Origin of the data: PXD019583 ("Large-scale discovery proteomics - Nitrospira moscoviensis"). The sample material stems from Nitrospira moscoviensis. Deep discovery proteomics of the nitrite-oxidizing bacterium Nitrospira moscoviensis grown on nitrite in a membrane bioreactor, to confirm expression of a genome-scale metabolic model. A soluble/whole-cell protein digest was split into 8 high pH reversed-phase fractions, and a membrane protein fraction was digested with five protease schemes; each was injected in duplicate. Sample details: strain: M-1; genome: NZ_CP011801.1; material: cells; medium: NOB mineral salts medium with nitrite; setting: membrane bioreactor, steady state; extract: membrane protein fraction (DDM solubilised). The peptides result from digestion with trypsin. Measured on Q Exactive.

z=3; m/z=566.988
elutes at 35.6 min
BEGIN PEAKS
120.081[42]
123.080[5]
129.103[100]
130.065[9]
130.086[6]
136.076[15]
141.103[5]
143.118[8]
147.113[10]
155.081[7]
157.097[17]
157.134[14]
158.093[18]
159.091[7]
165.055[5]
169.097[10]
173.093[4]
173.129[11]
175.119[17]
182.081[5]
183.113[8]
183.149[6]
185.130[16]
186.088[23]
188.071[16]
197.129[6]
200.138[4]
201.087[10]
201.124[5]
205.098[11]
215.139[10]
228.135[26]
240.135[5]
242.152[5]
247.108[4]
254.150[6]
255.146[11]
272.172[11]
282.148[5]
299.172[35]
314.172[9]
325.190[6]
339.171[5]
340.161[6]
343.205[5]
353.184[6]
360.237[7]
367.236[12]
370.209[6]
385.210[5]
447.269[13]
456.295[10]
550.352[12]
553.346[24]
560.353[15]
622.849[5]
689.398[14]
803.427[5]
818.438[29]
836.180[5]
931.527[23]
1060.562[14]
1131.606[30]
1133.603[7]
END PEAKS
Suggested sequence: GVLNAIAEIEELSGRK
Reliability: 99%
Elemental formula: C73H127N21O25
Calculated mass: 1697.9312 Da
Intensity explained: 42%
Backbone bonds with an ion: 11 of 15
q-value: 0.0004
Protein: Methylaspartate mutase (NITMOv2_3302, A0A0K2GFF6)
Location: 62-77
Explained peaks: 147.113 is y1; 360.237 is y3; 447.269 is y4; 560.353 is y5; 689.398 is y6; 818.438 is y7; 931.527 is y8; 1060.562 is y9; 1131.606 is y10; 622.849 is y11²⁺; 157.097 is b2; 130.086 is y1-NH3; 129.103 is a2; 299.172 is int(LNA); 314.172 is int(IAE); 370.209 is int(NAIA); 385.210 is int(AIAE)